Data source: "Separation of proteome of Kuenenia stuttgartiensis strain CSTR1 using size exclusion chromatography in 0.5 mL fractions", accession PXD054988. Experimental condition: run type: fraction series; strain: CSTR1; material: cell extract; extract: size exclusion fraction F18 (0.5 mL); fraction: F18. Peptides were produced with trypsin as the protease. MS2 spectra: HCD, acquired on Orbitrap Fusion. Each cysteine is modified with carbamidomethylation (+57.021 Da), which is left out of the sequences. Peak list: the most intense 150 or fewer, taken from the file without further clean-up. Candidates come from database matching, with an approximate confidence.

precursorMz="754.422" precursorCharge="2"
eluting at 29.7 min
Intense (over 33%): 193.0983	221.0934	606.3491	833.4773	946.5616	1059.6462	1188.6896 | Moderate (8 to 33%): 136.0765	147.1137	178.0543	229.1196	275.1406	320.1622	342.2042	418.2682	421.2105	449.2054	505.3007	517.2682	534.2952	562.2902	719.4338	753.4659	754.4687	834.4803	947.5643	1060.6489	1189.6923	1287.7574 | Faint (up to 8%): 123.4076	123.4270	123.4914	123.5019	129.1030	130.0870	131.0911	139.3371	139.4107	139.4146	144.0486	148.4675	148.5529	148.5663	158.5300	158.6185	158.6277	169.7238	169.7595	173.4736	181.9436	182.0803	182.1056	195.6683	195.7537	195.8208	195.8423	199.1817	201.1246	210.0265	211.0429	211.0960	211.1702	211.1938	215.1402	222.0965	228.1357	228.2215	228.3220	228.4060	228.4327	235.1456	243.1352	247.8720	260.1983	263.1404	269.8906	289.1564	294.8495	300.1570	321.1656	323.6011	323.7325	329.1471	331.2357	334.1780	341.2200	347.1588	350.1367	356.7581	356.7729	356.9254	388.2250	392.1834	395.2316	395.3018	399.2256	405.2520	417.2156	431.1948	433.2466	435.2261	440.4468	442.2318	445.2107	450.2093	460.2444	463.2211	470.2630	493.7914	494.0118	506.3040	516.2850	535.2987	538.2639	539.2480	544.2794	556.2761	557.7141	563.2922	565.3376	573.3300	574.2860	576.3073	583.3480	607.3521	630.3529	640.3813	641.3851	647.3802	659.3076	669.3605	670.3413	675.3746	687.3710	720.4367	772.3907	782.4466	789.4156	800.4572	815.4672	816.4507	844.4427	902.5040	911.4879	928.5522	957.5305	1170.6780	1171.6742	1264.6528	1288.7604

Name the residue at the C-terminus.
Lysine (K).

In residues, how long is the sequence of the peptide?
14 residues long.

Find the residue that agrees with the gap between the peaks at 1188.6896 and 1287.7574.
A residue mass of 99.0684, that of valine (V), matches the observed gap of 99.0678.

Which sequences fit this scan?
1. GYVELINITSSAIK, 99%

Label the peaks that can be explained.
147.1137 → y_1
260.1983 → y_2
331.2357 → y_3
418.2682 → y_4
505.3007 → y_5
606.3491 → y_6
719.4338 → y_7
833.4773 → y_8
946.5616 → y_9
1059.6462 → y_10
1188.6896 → y_11
1287.7574 → y_12
221.0934 → b_2
320.1622 → b_3
449.2054 → b_4
562.2902 → b_5
675.3746 → b_6
789.4156 → b_7
902.5040 → b_8
129.1030 → y_1-H2O
130.0870 → y_1-NH3
815.4672 → y_8-H2O
816.4507 → y_8-NH3
928.5522 → y_9-H2O
1170.6780 → y_11-H2O
431.1948 → b_4-H2O
544.2794 → b_5-H2O
772.3907 → b_7-NH3
193.0983 → a_2
421.2105 → a_4
534.2952 → a_5
647.3802 → a_6
201.1246 → int. VE-CO
215.1402 → int. IT
228.1357 → int. IN
229.1196 → int. VE
235.1456 → int. YV-CO
243.1352 → int. EL
263.1404 → int. YV
341.2200 → int. LIN
342.2042 → int. VEL
347.1588 → int. TSSA
392.1834 → int. YVE
470.2630 → int. ELIN
136.0765 → immonium Y
222.0965 → b_2 isotope
321.1656 → b_3 isotope
450.2093 → b_4 isotope
506.3040 → y_5 isotope
535.2987 → a_5 isotope
563.2922 → b_5 isotope
607.3521 → y_6 isotope
720.4367 → y_7 isotope
834.4803 → y_8 isotope
947.5643 → y_9 isotope
1060.6489 → y_10 isotope
1171.6742 → y_11-H2O isotope
1189.6923 → y_11 isotope
1288.7604 → y_12 isotope